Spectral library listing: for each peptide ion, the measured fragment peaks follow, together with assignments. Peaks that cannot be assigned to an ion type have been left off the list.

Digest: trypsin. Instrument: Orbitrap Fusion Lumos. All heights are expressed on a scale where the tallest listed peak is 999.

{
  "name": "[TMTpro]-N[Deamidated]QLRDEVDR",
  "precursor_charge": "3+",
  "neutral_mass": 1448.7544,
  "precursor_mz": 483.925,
  "msms": [[175.119, 469, "y(1)"], [273.119, 79, "y(2)-17"], [305.215, 124, "cleaved tag"], [389.214, 79, "y(3)"], [420.239, 281, "b(1)"], [466.760, 92, "b(5)^2+"], [506.762, 188, "y(8)-18^2+"], [507.252, 119, "y(8)-17^2+"], [515.767, 999, "y(8)^2+"], [518.255, 195, "y(4)"], [531.282, 244, "b(6)^2+"], [548.300, 136, "b(2)"], [580.816, 110, "b(7)^2+"], [633.283, 217, "y(5)"], [638.326, 233, "b(8)^2+"], [772.353, 62, "y(6)-17"], [885.440, 96, "y(7)-17"]]
}
Certainty: 95%

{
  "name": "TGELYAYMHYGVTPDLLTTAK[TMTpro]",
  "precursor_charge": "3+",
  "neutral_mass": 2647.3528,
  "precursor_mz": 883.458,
  "msms": [[159.076, 157, "b(2)"], [185.092, 104, "int(PD-28)"], [213.087, 383, "int(PD)"], [288.119, 436, "b(3)"], [298.175, 73, "int(VTP)"], [300.155, 78, "int(GEL)"], [314.134, 162, "int(TPD)"], [326.171, 301, "int(PDL)"], [401.202, 173, "b(4)"], [427.218, 84, "int(TPDL)"], [432.169, 95, "int(YMH)"], [451.319, 959, "y(1)"], [522.356, 999, "y(2)"], [617.290, 66, "b(6)-18"], [623.404, 815, "y(3)"], [635.300, 72, "b(6)"], [724.451, 910, "y(4)"], [837.533, 208, "y(5)"], [1066.462, 121, "b(9)"], [1162.696, 73, "y(8)"], [1229.526, 99, "b(10)"], [1286.552, 90, "b(11)"], [1287.556, 104, "b(11) 13C"], [1385.618, 186, "b(12)"], [1468.653, 112, "b(13)-18"], [1469.658, 115, "b(13)-18 13C"], [1486.660, 128, "b(13)"]]
}
Certainty: 99%

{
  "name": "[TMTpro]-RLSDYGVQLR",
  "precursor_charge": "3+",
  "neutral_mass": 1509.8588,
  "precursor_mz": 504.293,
  "msms": [[175.119, 510, "y(1)"], [288.202, 170, "y(2)"], [305.215, 354, "cleaved tag"], [388.733, 665, "b(4)^2+"], [498.774, 432, "b(6)^2+"], [515.328, 193, "y(4)"], [548.309, 308, "b(7)^2+"], [572.351, 504, "y(5)"], [735.413, 999, "y(6)"], [759.432, 357, "b(4)-17"], [850.445, 165, "y(7)"], [937.477, 251, "y(8)"], [1050.558, 285, "y(9)"]]
}
Certainty: 99%

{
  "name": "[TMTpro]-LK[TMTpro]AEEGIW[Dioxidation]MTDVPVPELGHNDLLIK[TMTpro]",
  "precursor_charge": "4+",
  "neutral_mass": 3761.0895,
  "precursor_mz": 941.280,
  "msms": [[227.102, 92, "int(PE)"], [451.319, 785, "y(1)"], [525.844, 114, "b(4)^2+"], [564.403, 468, "y(2)"], [578.854, 130, "y(7)^2+"], [579.354, 139, "y(7)^2+ 13C"], [590.361, 177, "b(5)^2+"], [618.874, 209, "b(6)^2+"], [675.418, 323, "b(7)^2+"], [677.486, 307, "y(3)"], [776.954, 519, "y(11)^2+"], [784.453, 416, "b(8)^2+"], [790.567, 198, "y(4)"], [849.973, 106, "b(9)^2+"], [850.473, 191, "b(9)^2+ 13C"], [875.014, 185, "y(13)^2+"], [875.513, 226, "y(13)^2+ 13C"], [905.599, 213, "y(5)"], [958.009, 999, "b(11)^2+"], [1007.541, 383, "b(12)^2+"], [1008.043, 644, "b(12)^2+ 13C"], [1019.645, 259, "y(6)"], [1105.604, 118, "b(14)^2+"], [1106.104, 225, "b(14)^2+ 13C"], [1552.899, 142, "y(11)"], [1553.901, 172, "y(11) 13C"]]
}
Certainty: 90%